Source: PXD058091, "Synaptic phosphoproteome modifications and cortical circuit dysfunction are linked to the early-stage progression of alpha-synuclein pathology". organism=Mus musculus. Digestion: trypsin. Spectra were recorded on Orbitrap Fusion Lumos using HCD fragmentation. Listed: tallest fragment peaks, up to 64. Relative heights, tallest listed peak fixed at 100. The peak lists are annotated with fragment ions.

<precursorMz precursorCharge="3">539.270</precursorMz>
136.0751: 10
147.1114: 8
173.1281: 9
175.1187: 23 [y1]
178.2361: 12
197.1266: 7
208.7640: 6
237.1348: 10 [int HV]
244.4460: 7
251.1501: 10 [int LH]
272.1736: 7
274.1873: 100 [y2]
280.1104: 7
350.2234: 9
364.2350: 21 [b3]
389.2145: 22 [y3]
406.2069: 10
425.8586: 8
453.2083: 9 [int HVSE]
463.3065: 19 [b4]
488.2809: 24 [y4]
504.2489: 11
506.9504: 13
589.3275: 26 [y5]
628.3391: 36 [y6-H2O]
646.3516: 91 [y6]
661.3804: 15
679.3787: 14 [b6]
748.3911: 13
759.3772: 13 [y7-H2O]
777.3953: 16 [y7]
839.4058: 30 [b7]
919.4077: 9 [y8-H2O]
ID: LLHVSEC(cam)MGTVDVR - 99%
PTMs: carbamidomethylation on C7
Formula: C67H114N20O22S2
Theoretical neutral mass: 1614.7858 Da
Matched intensity: 75%
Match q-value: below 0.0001